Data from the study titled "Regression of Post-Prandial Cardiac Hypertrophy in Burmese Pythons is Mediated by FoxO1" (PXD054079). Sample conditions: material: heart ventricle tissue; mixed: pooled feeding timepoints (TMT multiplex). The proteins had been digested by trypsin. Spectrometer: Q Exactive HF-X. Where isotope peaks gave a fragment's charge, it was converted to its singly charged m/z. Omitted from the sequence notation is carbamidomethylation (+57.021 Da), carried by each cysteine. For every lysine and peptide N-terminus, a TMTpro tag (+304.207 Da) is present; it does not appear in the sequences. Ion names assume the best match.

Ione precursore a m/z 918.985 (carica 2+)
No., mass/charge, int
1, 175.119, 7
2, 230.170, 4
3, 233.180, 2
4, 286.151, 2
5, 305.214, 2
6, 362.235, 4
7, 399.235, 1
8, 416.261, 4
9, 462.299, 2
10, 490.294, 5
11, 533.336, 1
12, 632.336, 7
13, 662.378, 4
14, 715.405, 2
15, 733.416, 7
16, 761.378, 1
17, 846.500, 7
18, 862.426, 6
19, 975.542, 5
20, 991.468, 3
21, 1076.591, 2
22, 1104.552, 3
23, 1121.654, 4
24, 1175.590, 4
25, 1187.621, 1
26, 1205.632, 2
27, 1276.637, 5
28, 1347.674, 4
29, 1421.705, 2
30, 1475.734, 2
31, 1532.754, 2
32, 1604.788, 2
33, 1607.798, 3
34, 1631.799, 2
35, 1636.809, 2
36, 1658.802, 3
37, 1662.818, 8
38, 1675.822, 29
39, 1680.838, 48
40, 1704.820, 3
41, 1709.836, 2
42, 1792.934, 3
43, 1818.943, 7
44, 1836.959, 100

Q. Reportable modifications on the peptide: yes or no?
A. Negative.

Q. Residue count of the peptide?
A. The peptide has 14 residues.

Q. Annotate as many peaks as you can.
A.
y1 175.119
y2-NH3 286.151
tag ion 305.214
b1 362.235
y3-NH3 399.235
y3 416.261
a2 462.299
b2 490.294
a3 533.336
y5 632.336
b4 662.378
b5-H2O 715.405
b5 733.416
y6 761.378
b6 846.500
y7 862.426
b7 975.542
y8 991.468
b8 1076.591
y9 1104.552
y10 1175.590
b9-H2O 1187.621
b9 1205.632
y11 1276.637
y12 1347.674
b11 1421.705
y13 1475.734
prec 1836.959

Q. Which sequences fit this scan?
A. {"GQATAIETESELQR": "99%"}